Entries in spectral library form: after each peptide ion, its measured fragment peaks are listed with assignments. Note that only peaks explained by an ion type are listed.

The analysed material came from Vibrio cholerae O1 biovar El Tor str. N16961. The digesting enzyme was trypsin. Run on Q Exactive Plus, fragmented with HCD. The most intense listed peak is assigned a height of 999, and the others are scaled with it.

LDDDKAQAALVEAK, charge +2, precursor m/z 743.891
[129.102]=999 (y(1)-H2O)
[130.086]=290 (y(1)-NH3)
[147.112]=665 (y(1))
[201.122]=164 (a(2))
[218.149]=789 (y(2))
[229.117]=285 (b(2))
[329.180]=371 (y(3)-H2O)
[344.143]=126 (b(3))
[347.190]=370 (y(3))
[446.258]=331 (y(4))
[459.169]=260 (b(4))
[514.806]=153 (y(10)^2)
[559.345]=184 (y(5))
[572.317]=136 (y(11)^2)
[587.266]=185 (b(5))
[629.833]=204 (y(12)^2)
[640.290]=157 (b(6)-H2O)
[658.302]=289 (b(6))
[687.345]=149 (y(13)^2)
[701.418]=447 (y(7))
[734.879]=121 (precursor-H2O^2)
[786.358]=161 (b(7))
[812.454]=193 (y(8)-NH3)
[829.476]=408 (y(8))
[857.402]=163 (b(8))
[900.510]=885 (y(9))
[928.431]=337 (b(9))
[1028.611]=160 (y(10))
[1041.517]=412 (b(10))
[1140.584]=187 (b(11))
[1269.627]=145 (b(12))
Confidence: near certain